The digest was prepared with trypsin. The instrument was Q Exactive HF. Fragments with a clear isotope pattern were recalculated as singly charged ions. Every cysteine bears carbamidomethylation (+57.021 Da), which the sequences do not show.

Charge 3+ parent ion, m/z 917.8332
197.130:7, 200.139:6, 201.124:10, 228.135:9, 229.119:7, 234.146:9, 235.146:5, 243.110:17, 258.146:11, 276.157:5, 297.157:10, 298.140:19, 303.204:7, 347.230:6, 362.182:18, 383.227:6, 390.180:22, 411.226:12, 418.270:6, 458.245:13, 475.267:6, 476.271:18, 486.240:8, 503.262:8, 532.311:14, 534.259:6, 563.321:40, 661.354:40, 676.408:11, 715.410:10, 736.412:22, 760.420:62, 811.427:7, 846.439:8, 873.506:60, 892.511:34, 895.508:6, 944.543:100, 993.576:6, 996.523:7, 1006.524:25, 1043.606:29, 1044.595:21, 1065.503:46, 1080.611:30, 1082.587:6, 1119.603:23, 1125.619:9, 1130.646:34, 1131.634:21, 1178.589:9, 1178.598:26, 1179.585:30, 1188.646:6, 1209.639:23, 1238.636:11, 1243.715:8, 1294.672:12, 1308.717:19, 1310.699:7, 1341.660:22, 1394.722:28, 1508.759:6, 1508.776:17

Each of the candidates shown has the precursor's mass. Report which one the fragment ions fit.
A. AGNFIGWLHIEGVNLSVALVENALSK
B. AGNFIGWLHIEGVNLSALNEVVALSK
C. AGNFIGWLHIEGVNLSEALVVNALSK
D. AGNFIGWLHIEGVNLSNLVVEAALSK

A, which is AGNFIGWLHIEGVNLSVALVENALSK. b and y ions matched to peaks: 18 for A, 14 for B, 15 for C and 14 for D.

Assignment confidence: confident, 99%
Fragment annotation: 200.139: int(NL-CO); 201.124: y4-NH3++; 228.135: int(NL); 229.119: int(VE); 234.146: y2; 243.110: b3; 258.146: y5-NH3++; 347.230: y3; 362.182: a4; 390.180: b4; 418.270: y4; 475.267: a5; 486.240: b5-NH3; 503.262: b5; 532.311: y5; 661.354: y6; 760.420: y7; 811.427: b15++; 846.439: b16-NH3++; 873.506: y8; 944.543: y9; 1043.606: y10; 1130.646: y11; 1238.636: b11; 1243.715: y12; 1294.672: b25-NH3++; 1394.722: b13; 1508.759: b14